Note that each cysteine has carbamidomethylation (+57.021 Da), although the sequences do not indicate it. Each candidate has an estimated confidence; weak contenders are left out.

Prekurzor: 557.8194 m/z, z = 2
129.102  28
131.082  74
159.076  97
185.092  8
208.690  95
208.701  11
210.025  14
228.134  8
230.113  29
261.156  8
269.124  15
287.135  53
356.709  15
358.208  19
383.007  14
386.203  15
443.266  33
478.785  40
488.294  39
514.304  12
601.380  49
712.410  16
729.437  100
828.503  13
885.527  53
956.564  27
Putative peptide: SAAGVQINRAK (0.99)
Molecular formula: C46H83N17O15 | Monoisotopic mass: 1113.6255 Da | Matched intensity: 83% | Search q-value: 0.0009 | Order taken from the database: N8-K11
Peak assignments: 129.102 y(1)-H2O; 131.082 a(2); 159.076 b(2); 228.134 internal VQ; 230.113 b(3); 269.124 b(4)-H2O; 287.135 b(4); 356.709 y(6)-NH3(2+); 358.208 a(5); 386.203 b(5); 443.266 y(8)(2+); 478.785 y(9)(2+); 488.294 y(4); 514.304 y(10)(2+); 601.380 y(5); 712.410 y(6)-NH3; 729.437 y(6); 828.503 y(7); 885.527 y(8); 956.564 y(9)

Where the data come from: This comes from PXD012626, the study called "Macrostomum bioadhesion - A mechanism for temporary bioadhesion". The sample material stems from Macrostomum lignano. Footprint, tail tissue or PNA pull-down proteins reduced (DTT), alkylated (iodoacetamide), digested with trypsin, chymotrypsin, V8, LysC or LysN, ZipTip C18 cleanup; nano-HPLC C18 column coupled to Q Exactive. Conditions of this sample: strain: DV1; material: adhesive footprints. For digestion, trypsin was used. Setup: Q Exactive, HCD.